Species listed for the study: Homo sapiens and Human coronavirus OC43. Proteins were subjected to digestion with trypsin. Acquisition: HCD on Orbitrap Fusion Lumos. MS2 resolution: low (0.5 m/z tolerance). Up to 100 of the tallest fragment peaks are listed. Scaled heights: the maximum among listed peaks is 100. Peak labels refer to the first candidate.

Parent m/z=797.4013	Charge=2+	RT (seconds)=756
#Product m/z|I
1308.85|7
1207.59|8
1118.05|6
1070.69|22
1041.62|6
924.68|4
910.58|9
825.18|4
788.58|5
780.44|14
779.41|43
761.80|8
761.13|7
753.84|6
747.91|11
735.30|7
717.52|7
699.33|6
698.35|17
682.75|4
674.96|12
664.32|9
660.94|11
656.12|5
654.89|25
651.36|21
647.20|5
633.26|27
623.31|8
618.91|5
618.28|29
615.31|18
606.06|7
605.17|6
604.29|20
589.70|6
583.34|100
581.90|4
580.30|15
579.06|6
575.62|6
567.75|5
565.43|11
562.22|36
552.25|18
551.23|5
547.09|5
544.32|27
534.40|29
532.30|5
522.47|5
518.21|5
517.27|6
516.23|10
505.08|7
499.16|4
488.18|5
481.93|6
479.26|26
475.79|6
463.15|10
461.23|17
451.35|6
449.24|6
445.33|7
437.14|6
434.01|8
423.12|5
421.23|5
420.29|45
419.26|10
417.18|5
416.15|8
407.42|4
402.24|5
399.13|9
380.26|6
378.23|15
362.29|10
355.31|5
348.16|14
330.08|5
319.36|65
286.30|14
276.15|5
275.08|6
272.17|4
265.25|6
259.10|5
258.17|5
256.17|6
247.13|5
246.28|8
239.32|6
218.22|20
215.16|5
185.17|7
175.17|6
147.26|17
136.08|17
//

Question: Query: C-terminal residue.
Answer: Lysine [K].

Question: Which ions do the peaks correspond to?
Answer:
147.26  y1
246.28  y2
416.15  y4
910.58  y8
1070.69  y9
604.29  y10^2
1308.85  y11
654.89  y11^2
747.91  y12^2
286.30  b2
1041.62  b8
674.96  b11^2
258.17  a2

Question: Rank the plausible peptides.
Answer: {"VWTHC[Carbamidomethyl]QTQHGIVK": 0.99}